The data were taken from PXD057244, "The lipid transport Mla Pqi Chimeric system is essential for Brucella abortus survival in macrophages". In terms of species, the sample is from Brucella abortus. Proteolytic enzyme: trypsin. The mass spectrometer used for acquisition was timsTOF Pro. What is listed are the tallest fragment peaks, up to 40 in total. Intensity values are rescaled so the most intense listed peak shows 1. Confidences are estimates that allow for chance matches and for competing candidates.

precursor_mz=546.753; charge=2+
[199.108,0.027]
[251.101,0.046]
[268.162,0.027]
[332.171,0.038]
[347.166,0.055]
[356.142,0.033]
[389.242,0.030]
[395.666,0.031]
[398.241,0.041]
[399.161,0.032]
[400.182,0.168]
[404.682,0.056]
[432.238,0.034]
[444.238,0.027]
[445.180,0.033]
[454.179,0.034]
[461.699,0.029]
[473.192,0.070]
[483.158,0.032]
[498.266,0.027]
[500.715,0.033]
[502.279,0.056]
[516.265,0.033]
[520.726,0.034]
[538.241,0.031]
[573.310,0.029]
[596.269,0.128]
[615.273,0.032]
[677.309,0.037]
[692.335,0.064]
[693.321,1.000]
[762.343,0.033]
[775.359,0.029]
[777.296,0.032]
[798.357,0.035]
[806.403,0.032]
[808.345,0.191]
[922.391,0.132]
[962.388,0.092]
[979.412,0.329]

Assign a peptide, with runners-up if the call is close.
LGNDPEEYR
Assignment confidence: 99%
Competing matches: none

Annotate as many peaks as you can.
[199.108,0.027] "unassigned"
[251.101,0.046] "unassigned"
[268.162,0.027] "unassigned"
[332.171,0.038] "unassigned"
[347.166,0.055] "y5(2+)"
[356.142,0.033] "unassigned"
[389.242,0.030] "unassigned"
[395.666,0.031] "unassigned"
[398.241,0.041] "unassigned"
[399.161,0.032] "unassigned"
[400.182,0.168] "b4"
[404.682,0.056] "y6(2+)"
[432.238,0.034] "unassigned"
[444.238,0.027] "unassigned"
[445.180,0.033] "unassigned"
[454.179,0.034] "unassigned"
[461.699,0.029] "y7(2+)"
[473.192,0.070] "unassigned"
[483.158,0.032] "unassigned"
[498.266,0.027] "unassigned"
[500.715,0.033] "unassigned"
[502.279,0.056] "unassigned"
[516.265,0.033] "unassigned"
[520.726,0.034] "unassigned"
[538.241,0.031] "prec-NH3(2+)"
[573.310,0.029] "unassigned"
[596.269,0.128] "y4"
[615.273,0.032] "unassigned"
[677.309,0.037] "unassigned"
[692.335,0.064] "unassigned"
[693.321,1.000] "y5"
[762.343,0.033] "unassigned"
[775.359,0.029] "unassigned"
[777.296,0.032] "unassigned"
[798.357,0.035] "unassigned"
[806.403,0.032] "unassigned"
[808.345,0.191] "y6"
[922.391,0.132] "y7"
[962.388,0.092] "y8-NH3"
[979.412,0.329] "y8"

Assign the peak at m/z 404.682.
Identity of m/z 404.682: y6(2+) - the last 6 residues (DPEEYR), charge 2+.